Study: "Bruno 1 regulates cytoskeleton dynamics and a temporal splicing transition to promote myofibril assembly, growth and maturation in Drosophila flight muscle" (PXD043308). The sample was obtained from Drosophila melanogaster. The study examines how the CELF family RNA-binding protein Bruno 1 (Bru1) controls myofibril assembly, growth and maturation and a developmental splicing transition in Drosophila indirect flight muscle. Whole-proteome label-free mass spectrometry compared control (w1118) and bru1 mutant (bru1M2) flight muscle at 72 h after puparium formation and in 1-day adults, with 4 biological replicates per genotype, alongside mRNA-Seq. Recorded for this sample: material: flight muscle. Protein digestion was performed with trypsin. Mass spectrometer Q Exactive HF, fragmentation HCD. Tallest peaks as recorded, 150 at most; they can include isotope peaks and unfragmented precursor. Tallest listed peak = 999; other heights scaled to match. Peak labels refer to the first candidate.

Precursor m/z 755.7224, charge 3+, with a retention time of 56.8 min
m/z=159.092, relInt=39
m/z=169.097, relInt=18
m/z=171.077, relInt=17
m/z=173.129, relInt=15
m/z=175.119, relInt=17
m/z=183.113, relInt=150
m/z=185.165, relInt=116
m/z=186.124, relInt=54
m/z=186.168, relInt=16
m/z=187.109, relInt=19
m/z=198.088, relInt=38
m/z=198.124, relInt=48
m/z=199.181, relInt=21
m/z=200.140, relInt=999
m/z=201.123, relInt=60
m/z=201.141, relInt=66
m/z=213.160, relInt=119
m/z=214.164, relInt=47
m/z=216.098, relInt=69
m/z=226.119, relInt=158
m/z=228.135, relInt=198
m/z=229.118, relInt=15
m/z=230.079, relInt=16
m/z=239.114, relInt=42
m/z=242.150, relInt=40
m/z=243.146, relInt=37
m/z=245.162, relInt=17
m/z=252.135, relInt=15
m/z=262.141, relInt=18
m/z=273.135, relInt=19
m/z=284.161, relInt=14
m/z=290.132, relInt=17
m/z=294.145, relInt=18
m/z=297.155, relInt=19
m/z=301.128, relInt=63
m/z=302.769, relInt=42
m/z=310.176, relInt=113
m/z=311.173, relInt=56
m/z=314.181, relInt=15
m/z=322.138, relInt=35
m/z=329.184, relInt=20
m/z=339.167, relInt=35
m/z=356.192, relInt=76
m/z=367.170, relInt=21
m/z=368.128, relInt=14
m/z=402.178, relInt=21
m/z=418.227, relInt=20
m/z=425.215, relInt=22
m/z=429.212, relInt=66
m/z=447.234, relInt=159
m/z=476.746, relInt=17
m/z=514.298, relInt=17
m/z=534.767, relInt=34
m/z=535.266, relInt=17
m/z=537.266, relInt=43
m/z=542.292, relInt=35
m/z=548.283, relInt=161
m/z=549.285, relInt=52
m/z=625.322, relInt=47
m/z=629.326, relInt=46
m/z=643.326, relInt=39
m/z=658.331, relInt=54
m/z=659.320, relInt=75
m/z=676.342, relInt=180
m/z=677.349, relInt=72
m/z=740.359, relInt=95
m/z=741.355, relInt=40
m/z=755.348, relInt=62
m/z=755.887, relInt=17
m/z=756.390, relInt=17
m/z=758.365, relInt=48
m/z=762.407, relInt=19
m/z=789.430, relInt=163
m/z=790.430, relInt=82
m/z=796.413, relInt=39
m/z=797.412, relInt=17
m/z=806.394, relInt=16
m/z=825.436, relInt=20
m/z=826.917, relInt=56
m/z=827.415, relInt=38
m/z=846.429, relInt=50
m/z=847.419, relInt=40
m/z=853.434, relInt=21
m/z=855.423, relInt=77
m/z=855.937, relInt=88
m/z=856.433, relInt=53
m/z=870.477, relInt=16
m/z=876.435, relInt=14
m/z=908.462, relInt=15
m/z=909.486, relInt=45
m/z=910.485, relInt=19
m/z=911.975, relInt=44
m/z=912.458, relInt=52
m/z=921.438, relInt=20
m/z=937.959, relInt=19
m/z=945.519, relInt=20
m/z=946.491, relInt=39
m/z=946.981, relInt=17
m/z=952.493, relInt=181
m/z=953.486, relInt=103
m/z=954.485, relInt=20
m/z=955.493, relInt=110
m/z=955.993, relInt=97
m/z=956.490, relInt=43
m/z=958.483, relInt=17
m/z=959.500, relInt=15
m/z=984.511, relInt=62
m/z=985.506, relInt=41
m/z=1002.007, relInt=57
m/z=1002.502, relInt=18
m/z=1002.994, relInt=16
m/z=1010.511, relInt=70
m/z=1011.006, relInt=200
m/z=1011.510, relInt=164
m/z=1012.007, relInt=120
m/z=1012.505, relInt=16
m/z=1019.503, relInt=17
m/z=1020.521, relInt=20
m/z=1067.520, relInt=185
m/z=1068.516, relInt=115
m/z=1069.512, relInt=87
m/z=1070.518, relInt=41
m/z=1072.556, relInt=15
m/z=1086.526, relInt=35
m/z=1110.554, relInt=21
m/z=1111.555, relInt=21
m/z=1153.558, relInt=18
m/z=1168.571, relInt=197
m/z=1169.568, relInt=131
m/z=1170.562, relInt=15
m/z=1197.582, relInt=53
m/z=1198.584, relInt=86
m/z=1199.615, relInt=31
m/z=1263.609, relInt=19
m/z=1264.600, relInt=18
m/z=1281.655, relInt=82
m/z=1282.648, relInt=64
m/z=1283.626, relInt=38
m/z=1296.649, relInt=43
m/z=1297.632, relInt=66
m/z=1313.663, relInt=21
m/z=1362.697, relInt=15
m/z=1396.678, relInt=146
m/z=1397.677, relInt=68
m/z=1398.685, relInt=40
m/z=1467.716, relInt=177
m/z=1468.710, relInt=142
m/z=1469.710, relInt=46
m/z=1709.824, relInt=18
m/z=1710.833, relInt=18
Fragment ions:
  310.176 y2 +YK
  447.234 y3 +H
  548.283 y4 +T
  676.342 y5 +Q
  789.430 y6 +I
  952.493 y7 +Y
  476.746 y7++
  1067.520 y8 +D
  1168.571 y9 +T
  1281.655 y10 +L
  1396.678 y11 +D
  1467.716 y12 +A
  826.917 y13++ +K(cam)
  1709.824 y14 +G
  855.423 y14++
  911.975 y15++ +I
  955.493 y16++ +S
  1019.503 y17++ +Q
  228.135 b2 +NI
  356.192 b3 +Q
  984.511 b9
  1313.663 b12 +LTD
  658.331 y5-H2O
  659.320 y5-NH3
  846.429 y14-H2O++
  946.491 y16-H2O++
  946.981 y16-NH3++
  1010.511 y17-H2O++
  1011.006 y17-NH3++
  339.167 b3-NH3
  425.215 b4-H2O
  1296.649 b12-NH3
  200.140 a2
  173.129 int SI-CO
  183.113 int SI-H2O
  198.088 int QS-H2O
  201.123 int SI
  216.098 int QS
  229.118 int DL
  239.114 int TH
  242.150 int IQ
  243.146 int GK(cam)
  273.135 int HY-CO
  301.128 int HY
  311.173 int IQS-H2O
  314.181 int GK(cam)A
  329.184 int IQS
  367.170 int QTH
  402.178 int THY
  429.212 int GK(cam)AD
  201.141 a2 M+1
  549.285 y4 M+1
  677.349 y5 M+1
  790.430 y6 M+1
  827.415 y13++ M+1
  955.993 y16++ M+1
  956.490 y16++ M+2
  985.506 b9 M+1
  1011.510 y17-NH3++ M+1
  1012.007 y17-NH3++ M+2
  1012.505 y17-NH3++ M+3
  1068.516 y8 M+1
  1069.512 y8 M+2
  1070.518 y8 M+3
  1169.568 y9 M+1
  1170.562 y9 M+2
  1282.648 y10 M+1
  1397.677 y11 M+1
  1398.685 y11 M+2
  1468.710 y12 M+1
  1469.710 y12 M+2
  1710.833 y14 M+1
Sequences that fit:
* NIQSIGK(cam)ADLTDYIQTHYK - 90%
Chemical formula: C100H157N27O33; Theoretical neutral mass: 2264.1437 Da; Mass error: +0.7 ppm; Explained intensity: 70%; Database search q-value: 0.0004; Taxon: Drosophila melanogaster; Measured neutral mass: 2264.145 Da; Order taken from the database: N1-I2, Y18-K19